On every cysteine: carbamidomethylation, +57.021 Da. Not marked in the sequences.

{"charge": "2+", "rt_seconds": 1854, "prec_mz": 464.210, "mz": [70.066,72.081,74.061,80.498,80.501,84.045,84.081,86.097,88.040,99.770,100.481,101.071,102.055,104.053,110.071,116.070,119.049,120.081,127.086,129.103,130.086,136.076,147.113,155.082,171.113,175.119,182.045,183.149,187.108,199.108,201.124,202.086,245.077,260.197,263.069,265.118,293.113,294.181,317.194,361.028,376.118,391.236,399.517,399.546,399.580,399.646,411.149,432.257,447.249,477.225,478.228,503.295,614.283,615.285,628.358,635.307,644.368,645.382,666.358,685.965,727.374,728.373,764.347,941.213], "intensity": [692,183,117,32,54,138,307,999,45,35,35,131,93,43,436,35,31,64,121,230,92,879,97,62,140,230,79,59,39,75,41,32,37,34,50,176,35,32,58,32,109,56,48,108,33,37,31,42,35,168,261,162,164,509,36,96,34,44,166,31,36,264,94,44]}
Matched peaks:
y1+ +K 147.113
y2+ +I 260.197
y3+ +M 391.236
y5+ +ED 635.307
y6+ +E 764.347
b2+ +YE 293.113
y1-H2O+ 129.103
y1-NH3+ 130.086
a2+ 265.118
EDM internal 376.118
E-H2O immonium 84.045
K-NH3 immonium 84.081
L/I immonium 86.097
D immonium 88.040
E immonium 102.055
M immonium 104.053
Y immonium 136.076
Best candidate: YEEDMIK
ID confidence: 95%
Next best: none
Molecular formula: C40H62N8O15S; Calculated monoisotopic mass: 926.4055 Da; Intensity explained: 40%; Cleavages seen: 5 of 6; Source protein: Putative high mobility group B2 protein (hmgb2, Q1JPR1); Taxon: Schistosoma mansoni; Stretches of unproven order: E3-D4

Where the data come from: The biological source of the sample is Schistosoma mansoni. Conditions of this sample: material: esophageal fragment; time: adult, 45 days after mouse infection. Peptides were produced with trypsin as the protease.